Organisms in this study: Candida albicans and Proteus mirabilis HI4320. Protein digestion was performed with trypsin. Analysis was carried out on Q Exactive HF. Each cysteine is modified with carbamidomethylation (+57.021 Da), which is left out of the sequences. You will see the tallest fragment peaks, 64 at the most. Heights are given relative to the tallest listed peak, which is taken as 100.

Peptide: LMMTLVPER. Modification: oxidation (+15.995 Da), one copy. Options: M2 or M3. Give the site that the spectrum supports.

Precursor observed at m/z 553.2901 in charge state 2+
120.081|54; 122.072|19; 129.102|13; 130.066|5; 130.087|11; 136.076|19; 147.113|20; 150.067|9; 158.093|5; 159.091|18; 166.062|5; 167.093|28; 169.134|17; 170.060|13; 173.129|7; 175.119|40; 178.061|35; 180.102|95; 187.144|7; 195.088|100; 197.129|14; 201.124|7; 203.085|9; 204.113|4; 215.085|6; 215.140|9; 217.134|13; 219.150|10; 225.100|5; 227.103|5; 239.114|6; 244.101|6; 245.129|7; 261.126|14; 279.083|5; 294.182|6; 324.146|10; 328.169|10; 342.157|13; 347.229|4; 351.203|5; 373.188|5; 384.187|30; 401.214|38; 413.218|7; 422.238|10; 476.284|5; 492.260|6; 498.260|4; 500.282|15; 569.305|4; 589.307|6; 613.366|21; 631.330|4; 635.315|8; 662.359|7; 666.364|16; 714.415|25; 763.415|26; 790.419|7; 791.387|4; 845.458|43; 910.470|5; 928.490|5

M2 fits b2 at 261.126 and y7 at 845.458; the alternative, M3, fails to. The site is M2, and the peptide is written LM[+15.9949]MTLVPER.

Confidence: very strong, 99%
Peak annotations: y7 = 845.458, y1 = 175.119, y3 = 401.214, y3-17 = 384.187, y6 = 714.415, y5 = 613.366, y4 = 500.282, b2-64 = 197.129, b2 = 261.126, b3-64 = 328.169, y1-17 = 158.093, y8-64 = 928.490
Probably co-isolated: GHFPPFAGFK (2+), giving y1 = 147.113, b2 = 195.088, y2 = 294.182, b3 = 342.157, y3 = 351.203, y4 = 422.238, y5 = 569.305, y6 = 666.364, y7 = 763.415